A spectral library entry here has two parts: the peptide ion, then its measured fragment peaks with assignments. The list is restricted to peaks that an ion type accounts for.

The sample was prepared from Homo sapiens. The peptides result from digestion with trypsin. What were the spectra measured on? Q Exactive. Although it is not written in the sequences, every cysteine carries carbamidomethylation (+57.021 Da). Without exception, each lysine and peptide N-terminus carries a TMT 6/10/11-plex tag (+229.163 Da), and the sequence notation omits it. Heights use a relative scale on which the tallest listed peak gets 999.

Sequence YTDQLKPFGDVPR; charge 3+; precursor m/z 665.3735
  158.093:52 y1-NH3
  175.119:262 y1
  230.170:999 intact tag
  255.145:154 y2-NH3
  272.172:163 y2
  365.238:59 a1
  371.240:488 y3
  393.233:110 b1
  417.177:110 internal PFGD
  609.308:305 b3
  737.367:124 b4
  787.410:184 y7
  812.442:153 b10++
  850.450:75 b5
  1179.711:64 a6
  1207.709:143 b6
  1385.810:51 y10
Reliability: 99%

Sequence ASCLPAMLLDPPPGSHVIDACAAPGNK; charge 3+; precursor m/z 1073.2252
  230.170:999 intact tag
  300.138:81 internal PAM
  301.207:179 b1
  376.276:384 y1
  379.173:91 internal PGSH
  388.238:104 b2
  476.224:97 internal PPGSH
  478.242:109 internal PGSHV
  490.320:108 y2
  520.275:213 a3
  529.333:286 y3-H2O
  548.270:611 b3
  573.277:93 internal PPPGSH
  633.359:296 a4
  644.393:784 y4
  661.354:608 b4
  715.431:189 y5
  801.447:95 a6
  829.443:420 b6
  960.486:290 b7
  1017.539:117 y8
  1132.558:77 y9
  1301.677:193 b10
Reliability: 99%

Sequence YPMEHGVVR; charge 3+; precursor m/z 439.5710
  102.055:99 immonium E
  110.071:916 immonium H
  136.075:72 immonium Y
  157.097:49 internal GV
  158.092:110 y1-NH3
  175.119:390 y1
  195.087:102 internal HG
  230.170:557 intact tag
  249.098:41 internal EH-H2O
  257.161:152 y2-NH3
  267.108:45 internal EH
  274.187:59 y2
  294.156:89 internal HGV
  365.238:257 a1
  373.255:49 y3
  393.233:999 b1
  413.250:47 y4-NH3
  430.277:537 y4
  444.217:44 b5++
  490.286:143 b2
  567.336:334 y5
  593.332:121 a3
  621.327:234 b3
  696.378:85 y6
  722.374:164 a4
  750.370:190 b4
  827.418:62 y7
Reliability: 99%

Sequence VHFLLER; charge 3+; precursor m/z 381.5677
  110.071:821 immonium H
  112.087:41 immonium R-NH3
  120.081:999 immonium F
  158.092:58 y1-NH3
  175.119:331 y1
  199.180:67 internal LL-CO
  215.139:59 internal LE-CO
  227.175:32 internal LL
  243.134:58 internal LE
  261.159:46 internal FL
  287.134:79 y2-NH3
  301.243:380 a1
  304.161:58 y2
  329.238:631 b1
  400.218:40 y3-NH3
  417.245:196 y3
  438.302:364 a2
  466.297:359 b2
  530.329:177 y4
  677.397:59 y5
Reliability: 99%

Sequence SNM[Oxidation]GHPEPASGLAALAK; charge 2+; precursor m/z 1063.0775
  110.071:228 immonium H
  230.170:999 intact tag
  256.129:82 internal PAS
  289.207:137 a1
  313.150:106 internal PASG
  317.202:222 b1
  376.276:459 y1
  403.250:295 a2
  426.235:148 internal PASGL
  431.245:353 b2
  447.313:340 y2
  497.271:101 internal PASGLA
  514.282:189 b3-CH4SO
  560.397:262 y3
  571.304:576 b4-CH4SO
  631.434:273 y4
  635.306:78 b4
  702.471:207 y5
  708.363:610 b5-CH4SO
  744.365:111 a5
  772.362:101 b5
  872.578:96 y7
  934.457:256 b7-CH4SO
  959.610:92 y8
  1127.701:276 y10
  1353.796:89 y12
Reliability: 99%